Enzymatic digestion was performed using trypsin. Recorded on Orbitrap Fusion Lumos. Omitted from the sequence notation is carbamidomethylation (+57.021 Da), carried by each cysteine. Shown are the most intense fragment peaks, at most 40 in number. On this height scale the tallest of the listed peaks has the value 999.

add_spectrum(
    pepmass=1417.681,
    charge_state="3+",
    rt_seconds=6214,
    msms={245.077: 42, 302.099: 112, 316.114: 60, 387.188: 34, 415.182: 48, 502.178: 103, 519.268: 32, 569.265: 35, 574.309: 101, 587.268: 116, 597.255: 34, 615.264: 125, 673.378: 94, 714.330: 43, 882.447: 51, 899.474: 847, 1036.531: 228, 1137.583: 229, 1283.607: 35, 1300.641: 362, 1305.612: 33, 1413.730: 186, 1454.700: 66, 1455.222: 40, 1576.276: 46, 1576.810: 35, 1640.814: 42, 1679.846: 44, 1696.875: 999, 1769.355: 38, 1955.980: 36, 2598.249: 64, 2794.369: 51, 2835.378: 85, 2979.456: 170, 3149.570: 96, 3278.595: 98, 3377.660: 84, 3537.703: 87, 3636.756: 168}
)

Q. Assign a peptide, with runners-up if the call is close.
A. AEDEGIVCVEGIAGGPVHIDYNCVPSVIYTHPEVGWVGR
Confidence in the match: 0.99

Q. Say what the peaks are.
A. 1696.875 (y15), 899.474 (y8), 1300.641 (y11), 1137.583 (y10), 1036.531 (y9), 1413.730 (y12), 2979.456 (y27), 3636.756 (y33), 615.264 (b6), 587.268 (a6), 302.099 (int DEG), 502.178 (b5), 574.309 (y5), 3278.595 (y30), 3149.570 (y29), 673.378 (y6), 3537.703 (y32), 3377.660 (y31), 1454.700 (y26 2+), 2598.249 (y22), 316.114 (b3), 2794.369 (y24), 882.447 (y8-NH3), 415.182 (int DEGI), 1679.846 (y15-NH3), 714.330 (b7), 245.077 (int ED), 1769.355 (y32 2+), 1955.980 (y17), 1283.607 (y11-NH3), 597.255 (b6-H2O)

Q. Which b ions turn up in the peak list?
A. b3, b5, b6 and b7.

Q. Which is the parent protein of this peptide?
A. Dihydrolipoamide dehydrogenase (g.22766, A0A1B6GMW1, Cuerna arida), residues 27 to 65.

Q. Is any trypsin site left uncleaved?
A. Missed cleavages: none.